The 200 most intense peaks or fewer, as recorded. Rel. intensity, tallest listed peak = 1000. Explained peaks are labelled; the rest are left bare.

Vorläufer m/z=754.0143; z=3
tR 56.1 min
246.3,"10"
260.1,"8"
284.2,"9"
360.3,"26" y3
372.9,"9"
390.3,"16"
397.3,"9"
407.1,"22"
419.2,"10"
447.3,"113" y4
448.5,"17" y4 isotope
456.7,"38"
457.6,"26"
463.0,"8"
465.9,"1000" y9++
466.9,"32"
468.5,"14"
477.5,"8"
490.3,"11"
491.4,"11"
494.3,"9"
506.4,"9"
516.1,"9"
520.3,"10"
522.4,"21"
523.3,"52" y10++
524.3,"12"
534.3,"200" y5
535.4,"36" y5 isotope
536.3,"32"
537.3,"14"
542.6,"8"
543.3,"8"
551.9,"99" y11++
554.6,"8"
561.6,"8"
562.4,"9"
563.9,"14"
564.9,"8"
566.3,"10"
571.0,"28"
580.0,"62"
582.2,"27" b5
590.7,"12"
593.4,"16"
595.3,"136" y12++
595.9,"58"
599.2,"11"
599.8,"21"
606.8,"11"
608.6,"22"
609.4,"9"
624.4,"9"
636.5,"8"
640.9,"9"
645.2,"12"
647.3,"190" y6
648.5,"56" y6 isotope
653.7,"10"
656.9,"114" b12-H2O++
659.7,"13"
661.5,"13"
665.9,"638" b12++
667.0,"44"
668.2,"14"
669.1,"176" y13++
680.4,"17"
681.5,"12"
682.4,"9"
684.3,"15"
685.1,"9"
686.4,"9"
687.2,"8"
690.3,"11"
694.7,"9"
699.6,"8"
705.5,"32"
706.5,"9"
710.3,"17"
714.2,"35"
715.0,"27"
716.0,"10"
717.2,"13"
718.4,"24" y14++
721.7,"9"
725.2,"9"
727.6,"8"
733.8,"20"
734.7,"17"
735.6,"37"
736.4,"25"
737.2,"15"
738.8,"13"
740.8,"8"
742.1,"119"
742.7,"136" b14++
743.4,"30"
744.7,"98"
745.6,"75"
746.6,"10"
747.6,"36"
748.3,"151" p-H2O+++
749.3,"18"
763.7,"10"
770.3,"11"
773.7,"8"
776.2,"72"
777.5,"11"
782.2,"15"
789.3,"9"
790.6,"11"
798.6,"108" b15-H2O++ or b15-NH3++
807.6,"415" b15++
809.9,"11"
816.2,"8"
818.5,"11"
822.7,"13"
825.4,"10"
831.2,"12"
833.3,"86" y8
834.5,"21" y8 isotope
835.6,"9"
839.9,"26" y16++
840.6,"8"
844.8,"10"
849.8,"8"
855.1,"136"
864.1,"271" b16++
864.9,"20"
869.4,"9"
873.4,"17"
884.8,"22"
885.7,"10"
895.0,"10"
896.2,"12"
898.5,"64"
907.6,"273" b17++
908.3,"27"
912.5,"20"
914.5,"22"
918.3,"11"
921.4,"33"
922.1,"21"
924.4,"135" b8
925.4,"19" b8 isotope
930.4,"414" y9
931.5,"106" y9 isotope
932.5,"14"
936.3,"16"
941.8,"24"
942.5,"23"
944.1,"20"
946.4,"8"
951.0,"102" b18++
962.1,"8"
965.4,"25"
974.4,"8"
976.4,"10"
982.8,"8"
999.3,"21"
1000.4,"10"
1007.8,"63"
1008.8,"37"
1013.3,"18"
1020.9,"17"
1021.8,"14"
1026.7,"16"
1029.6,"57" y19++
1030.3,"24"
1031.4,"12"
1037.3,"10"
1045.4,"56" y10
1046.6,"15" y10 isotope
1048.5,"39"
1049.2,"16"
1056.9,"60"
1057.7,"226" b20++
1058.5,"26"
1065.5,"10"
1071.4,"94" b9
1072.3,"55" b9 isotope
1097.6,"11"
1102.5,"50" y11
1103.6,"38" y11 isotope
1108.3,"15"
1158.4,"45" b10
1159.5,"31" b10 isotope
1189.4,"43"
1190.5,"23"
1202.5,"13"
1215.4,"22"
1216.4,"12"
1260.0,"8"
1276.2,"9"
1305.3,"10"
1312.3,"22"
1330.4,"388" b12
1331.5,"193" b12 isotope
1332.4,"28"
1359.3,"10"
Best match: SDESYKDVFSGDPGELSSNVK (prob. 0.99)
Mods: none
Chemical formula: C96H146N24O39
Calculated mass: 2259.0179 Da
Mass error: +1.4 ppm
Explained intensity: 68%
Bond coverage: 15 of 20
Protein's organism: Butyrivibrio fibrisolvens
Measured neutral mass: 2259.021 Da
Residues whose order the peaks leave open: S1-D2, E3-Y5, K6-D7, N19-V20

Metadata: Conditions of this sample: medium: YCFA medium. The protease here was trypsin. Fragmentation by CID. Fragments were measured at unit resolution, so match them within 0.5 m/z.